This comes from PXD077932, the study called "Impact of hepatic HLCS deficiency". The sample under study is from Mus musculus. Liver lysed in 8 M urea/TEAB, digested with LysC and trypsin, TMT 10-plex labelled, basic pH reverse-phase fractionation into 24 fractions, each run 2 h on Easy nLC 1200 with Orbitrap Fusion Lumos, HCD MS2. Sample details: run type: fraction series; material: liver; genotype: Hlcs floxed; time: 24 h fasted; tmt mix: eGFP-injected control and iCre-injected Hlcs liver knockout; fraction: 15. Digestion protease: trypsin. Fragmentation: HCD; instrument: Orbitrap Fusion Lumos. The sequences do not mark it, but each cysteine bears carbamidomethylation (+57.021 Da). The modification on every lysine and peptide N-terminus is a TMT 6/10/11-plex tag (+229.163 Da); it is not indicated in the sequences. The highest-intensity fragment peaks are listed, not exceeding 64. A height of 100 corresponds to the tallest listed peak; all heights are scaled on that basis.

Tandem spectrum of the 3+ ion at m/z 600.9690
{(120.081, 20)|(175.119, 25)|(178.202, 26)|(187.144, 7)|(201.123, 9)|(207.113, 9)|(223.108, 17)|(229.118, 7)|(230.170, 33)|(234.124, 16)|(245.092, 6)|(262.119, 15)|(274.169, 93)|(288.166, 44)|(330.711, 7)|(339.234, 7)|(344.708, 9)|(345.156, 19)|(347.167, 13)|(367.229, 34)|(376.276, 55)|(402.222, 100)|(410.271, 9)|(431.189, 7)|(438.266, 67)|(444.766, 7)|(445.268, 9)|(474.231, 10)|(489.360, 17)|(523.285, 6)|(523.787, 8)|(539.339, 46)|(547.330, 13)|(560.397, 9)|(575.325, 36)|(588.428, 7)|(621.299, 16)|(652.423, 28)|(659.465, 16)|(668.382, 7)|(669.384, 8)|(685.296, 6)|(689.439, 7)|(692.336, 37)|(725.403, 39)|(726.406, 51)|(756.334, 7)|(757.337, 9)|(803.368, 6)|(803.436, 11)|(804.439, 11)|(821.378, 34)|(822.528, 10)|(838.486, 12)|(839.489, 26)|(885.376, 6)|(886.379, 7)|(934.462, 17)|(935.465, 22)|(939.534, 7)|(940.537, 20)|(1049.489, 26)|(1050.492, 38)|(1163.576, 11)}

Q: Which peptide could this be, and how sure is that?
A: HAHLDIEAFTM(ox)DR
Posterior probability: 99%

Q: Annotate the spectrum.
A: immonium F at 120.081, y1 at 175.119, whole tag at 230.170, b3^2 at 288.166, a1 at 339.234, b4^2 at 344.708, b1 at 367.229, b5^2 at 402.222, a2 at 410.271, b2 at 438.266, y4-64 at 474.231, b7^2 at 523.285, a3 at 547.330, b3 at 575.325, y5-64 at 621.299, y5 at 685.296, y6-64 at 692.336, y6 at 756.334, b5 at 803.436, y7-64 at 821.378, y7 at 885.376, y7 M+1 at 886.379, y8-64 at 934.462, y9-64 at 1049.489

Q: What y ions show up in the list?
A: y1, y5, y6 and y7.

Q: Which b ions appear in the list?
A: b1, b2, b3, b4, b5 and b7.